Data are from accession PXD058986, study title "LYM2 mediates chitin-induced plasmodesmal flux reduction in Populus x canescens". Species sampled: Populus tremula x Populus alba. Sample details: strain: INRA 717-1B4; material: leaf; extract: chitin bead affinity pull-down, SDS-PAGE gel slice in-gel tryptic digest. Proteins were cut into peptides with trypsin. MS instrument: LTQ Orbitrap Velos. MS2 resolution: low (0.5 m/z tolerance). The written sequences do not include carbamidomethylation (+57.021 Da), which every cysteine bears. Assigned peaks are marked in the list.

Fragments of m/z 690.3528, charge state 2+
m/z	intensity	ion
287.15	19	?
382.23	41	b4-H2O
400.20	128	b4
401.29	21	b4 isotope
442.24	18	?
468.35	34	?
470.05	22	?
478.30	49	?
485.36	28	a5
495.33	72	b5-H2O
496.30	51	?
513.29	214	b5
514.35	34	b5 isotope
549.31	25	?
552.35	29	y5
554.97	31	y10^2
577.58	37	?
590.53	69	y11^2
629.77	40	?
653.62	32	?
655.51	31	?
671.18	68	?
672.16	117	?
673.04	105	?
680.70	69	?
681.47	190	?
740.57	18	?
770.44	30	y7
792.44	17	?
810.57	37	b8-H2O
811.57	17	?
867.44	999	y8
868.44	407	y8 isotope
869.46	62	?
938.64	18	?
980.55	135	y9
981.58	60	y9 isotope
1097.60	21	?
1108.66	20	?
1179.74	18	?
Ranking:
- LSAQLPAFCSSAK	0.99
Modifications: only the fixed ones
Elemental formula: C60H98N16O19S
Theoretical neutral mass: 1378.6915 Da
Precursor mass error: -0.3 ppm
Cleavages seen: 6 of 12
Protein match: Putative polygalacturonase non-catalytic subunit (D5086_0000131040, A0A4U5Q728)
Measured neutral mass: 1378.691 Da
Specificity: one end was not made by the enzyme
Residues the ladder does not order: L1-S2, A7-F8, C9-K13